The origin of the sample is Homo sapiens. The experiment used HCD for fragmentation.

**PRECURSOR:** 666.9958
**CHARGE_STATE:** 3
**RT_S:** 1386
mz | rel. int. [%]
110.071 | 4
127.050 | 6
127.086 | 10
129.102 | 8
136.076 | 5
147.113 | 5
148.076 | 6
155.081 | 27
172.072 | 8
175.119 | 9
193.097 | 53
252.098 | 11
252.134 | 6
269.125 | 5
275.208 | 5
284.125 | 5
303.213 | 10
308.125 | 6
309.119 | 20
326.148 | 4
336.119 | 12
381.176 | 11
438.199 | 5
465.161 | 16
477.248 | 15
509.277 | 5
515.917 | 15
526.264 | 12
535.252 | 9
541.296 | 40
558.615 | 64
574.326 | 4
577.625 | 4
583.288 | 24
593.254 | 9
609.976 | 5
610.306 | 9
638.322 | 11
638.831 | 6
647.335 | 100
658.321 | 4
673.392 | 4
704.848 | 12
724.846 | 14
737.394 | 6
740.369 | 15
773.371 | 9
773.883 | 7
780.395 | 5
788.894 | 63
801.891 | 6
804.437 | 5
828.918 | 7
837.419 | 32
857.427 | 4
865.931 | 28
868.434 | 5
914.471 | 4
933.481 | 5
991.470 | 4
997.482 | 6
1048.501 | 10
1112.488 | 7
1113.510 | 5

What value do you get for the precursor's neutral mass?
1997.966 Da; that is (m/z − 1.00728) times 3.

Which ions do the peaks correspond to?
- 147.113: y1
- 303.213: y2
- 541.296: y10^2+
- 647.335: y12^2+
- 704.848: y13^2+
- 740.369: y14^2+
- 788.894: y15^2+
- 837.419: y16^2+
- 865.931: y17^2+
- 577.625: y17^3+
- 609.976: y18^3+
- 172.072: b2
- 269.125: b3
- 326.148: b4
- 129.102: y1-H2O
- 252.098: b3-NH3
- 309.119: b4-NH3
- 127.086: PG-CO internal
- 155.081: PG internal
- 252.134: PGP internal
- 284.125: PAD internal
- 381.176: PPAD internal
- 535.252: PGPPAD internal
- 593.254: PPADPD internal
- 610.306: y18^3+ 13C

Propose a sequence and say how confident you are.
GNPGPPADPDGGPRPQADRK
Confidence: 99%
Lower-ranked matches: n/a